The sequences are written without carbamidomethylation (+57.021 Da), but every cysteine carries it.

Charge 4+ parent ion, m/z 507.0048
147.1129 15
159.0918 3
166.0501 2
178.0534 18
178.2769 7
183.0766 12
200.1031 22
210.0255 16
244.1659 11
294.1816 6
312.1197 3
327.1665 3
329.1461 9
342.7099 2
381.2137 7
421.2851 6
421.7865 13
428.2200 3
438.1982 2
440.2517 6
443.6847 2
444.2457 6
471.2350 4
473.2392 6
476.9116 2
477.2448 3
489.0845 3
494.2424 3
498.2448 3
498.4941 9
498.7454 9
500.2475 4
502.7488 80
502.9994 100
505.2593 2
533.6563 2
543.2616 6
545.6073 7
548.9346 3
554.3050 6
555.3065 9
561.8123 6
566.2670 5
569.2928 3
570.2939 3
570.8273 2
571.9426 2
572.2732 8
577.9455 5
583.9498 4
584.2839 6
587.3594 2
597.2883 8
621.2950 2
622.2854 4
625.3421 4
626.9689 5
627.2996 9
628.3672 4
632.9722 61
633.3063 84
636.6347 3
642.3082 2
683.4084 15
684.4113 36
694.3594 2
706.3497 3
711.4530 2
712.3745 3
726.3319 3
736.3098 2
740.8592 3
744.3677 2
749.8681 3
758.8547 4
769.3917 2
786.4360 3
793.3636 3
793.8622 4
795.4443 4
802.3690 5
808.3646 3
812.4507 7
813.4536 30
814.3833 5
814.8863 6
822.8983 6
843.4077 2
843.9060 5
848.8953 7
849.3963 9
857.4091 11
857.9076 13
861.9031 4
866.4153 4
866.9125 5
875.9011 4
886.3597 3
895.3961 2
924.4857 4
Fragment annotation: y1 at 147.11; y2 at 294.18; y3 at 381.21; y7++ at 443.68; b11+++ at 476.91; b11+++ M+1 at 477.24; precursor-NH3++++ at 502.75; precursor-NH3++++ M+1 at 503.00; y13+++ at 545.61; b13+++ at 548.93; b9-NH3++ at 561.81; b14+++ at 577.95; y14+++ at 583.95; y14+++ M+1 at 584.28; y5 at 597.29; b15+++ at 626.97; b15+++ M+1 at 627.30; y15+++ at 632.97; y15+++ M+1 at 633.31; b11-NH3++ at 706.35; y6 at 726.33; b12-NH3++ at 749.87; b13-NH3++ at 814.38; b13-NH3++ M+1 at 814.89; b13++ at 822.90; b14-H2O++ at 857.41; b14-NH3++ at 857.91; b14++ at 866.42; y14-NH3++ at 866.91; y7 at 886.36
Call: KFDRVSRLHCESESFK
Estimated probability: 99%
Calculated monoisotopic mass: 2023.9898 Da | Precursor mass error: +0.1 ppm | Share of listed intensity explained: 53% | Backbone bonds with an ion: 9 of 15 | Neutral mass: 2023.990 Da | Residues the ladder does not order: R4-H9, S12-E13

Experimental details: The study's record names Homo sapiens and Mus musculus. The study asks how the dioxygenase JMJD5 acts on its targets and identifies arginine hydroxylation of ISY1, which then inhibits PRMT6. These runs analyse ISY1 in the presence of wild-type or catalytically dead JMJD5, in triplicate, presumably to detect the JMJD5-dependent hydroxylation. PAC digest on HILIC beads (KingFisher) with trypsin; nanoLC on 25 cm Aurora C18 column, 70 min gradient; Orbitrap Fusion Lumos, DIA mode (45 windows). Conditions of this sample: genotype: JMJD5 wild type. Digestion enzyme: trypsin. Mass spectrometer: Orbitrap Fusion Lumos. Fragmentation method: HCD.